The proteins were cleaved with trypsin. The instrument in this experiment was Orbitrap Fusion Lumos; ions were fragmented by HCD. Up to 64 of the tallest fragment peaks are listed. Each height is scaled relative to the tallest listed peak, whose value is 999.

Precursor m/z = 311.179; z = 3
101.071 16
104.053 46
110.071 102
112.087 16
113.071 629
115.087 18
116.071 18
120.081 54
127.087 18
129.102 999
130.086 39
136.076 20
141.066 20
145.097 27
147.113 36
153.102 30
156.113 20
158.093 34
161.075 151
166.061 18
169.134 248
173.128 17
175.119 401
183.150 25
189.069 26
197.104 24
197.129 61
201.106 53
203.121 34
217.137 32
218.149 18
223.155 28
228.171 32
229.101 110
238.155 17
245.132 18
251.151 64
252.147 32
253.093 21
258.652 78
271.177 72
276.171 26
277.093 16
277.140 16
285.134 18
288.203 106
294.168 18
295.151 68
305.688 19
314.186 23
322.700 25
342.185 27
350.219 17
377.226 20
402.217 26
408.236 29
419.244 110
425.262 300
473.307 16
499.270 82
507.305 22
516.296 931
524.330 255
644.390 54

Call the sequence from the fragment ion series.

The neutral mass calculated from the precursor m/z 311.179 and charge 3+ is 930.515 Da.

In the y series, reading runs from the C-terminus and begins at water plus a proton (19.018):
y1 175.119: +156.101 = R
y2 288.203: +113.084 = L/I
y3 419.244: +131.041 = M
y4 516.296: +97.052 = P
y5 644.390: +128.094 = K
What remains between the final y ion and the whole peptide (MH+)? 287.13 = a gap that may be M + R, or T + W (this step gives no order)

These singly charged ions give only part of the sequence: [gap 287.13]KPMLR. Mass does not tell L from I, so L stands for either.

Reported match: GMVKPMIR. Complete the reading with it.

GMV weighs 287.130, for the gap of 287.13.
Calculated mass 930.514 Da; observed 930.515 Da.

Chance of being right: 99%
Fragment matches:
Imm-M 104.053
Imm-R-NH3 112.087
y1-NH3 158.093
a2 161.075
y1 175.119
b2 189.069
y4²⁺ 258.652
y2-NH3 271.177
y2 288.203
y5-NH3²⁺ 314.186
y5²⁺ 322.700
int(PMI) 342.185
y3-NH3 402.217
y3 419.244
y4-NH3 499.270
y4 516.296
y5 644.390